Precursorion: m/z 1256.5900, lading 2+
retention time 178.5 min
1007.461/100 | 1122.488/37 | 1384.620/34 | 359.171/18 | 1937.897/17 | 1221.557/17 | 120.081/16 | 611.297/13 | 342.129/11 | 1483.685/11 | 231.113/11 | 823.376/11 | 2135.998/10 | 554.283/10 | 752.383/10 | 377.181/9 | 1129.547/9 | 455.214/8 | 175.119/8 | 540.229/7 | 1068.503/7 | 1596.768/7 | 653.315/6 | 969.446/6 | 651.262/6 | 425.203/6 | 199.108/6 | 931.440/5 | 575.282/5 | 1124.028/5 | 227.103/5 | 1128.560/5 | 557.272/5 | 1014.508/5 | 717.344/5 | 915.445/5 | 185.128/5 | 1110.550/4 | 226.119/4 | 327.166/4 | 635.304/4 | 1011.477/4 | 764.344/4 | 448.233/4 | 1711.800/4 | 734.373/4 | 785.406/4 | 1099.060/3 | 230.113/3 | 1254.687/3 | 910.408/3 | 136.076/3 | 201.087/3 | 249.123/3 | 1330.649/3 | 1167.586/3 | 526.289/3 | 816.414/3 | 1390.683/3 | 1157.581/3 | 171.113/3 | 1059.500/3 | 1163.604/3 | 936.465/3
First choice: FTQPTPEDLVYVDPSPDYC[Carbamidomethyl]LR
P(correct): 99%
Chemical formula: C113H166N26O37S
Monoisotopic mass: 2511.1628 Da
Precursor error: +1.1 ppm
Source protein: Protein Wnt-5b (WNT5B, Q9H1J7)
Residues: 270-290
Protein's organism: Homo sapiens
Peak annotations:
| m/z | ion |
|---|---|
| 120.081 | F immonium |
| 136.076 | Y immonium |
| 171.113 | internal-PT-CO |
| 175.119 | y(1) |
| 199.108 | internal-PT |
| 226.119 | internal-QP |
| 227.103 | internal-PE |
| 230.113 | internal-TQ |
| 231.113 | b(2)-H2O |
| 249.123 | b(2) |
| 327.166 | internal-TQP |
| 342.129 | internal-PED |
| 359.171 | b(3)-H2O |
| 377.181 | b(3) |
| 425.203 | internal-PTPE |
| 448.233 | y(3) |
| 455.214 | internal-PEDL |
| 540.229 | internal-PTPED |
| 554.283 | internal-PEDLV |
| 557.272 | b(5)-H2O |
| 575.282 | b(5) |
| 611.297 | y(4) |
| 653.315 | internal-PTPEDL |
| 717.344 | internal-PEDLVY |
| 823.376 | y(6) |
| 910.408 | y(7) |
| 969.446 | y(16)++ |
| 1007.461 | y(8) |
| 1011.477 | b(9)-H2O |
| 1059.500 | y(18)-H2O++ |
| 1068.503 | y(18)++ |
| 1110.550 | b(10)-H2O |
| 1122.488 | y(9) |
| 1128.560 | b(10) |
| 1221.557 | y(10) |
| 1384.620 | y(11) |
| 1390.683 | b(12) |
| 1483.685 | y(12) |
| 1596.768 | y(13) |
| 1711.800 | y(14) |
| 1937.897 | y(16) |
| 2135.998 | y(18) |

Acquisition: The sample originates from Homo sapiens. Experimental condition: strain: RPE-1; material: cells; time: 2 h chase. The digestion used trypsin. Frag. method: HCD.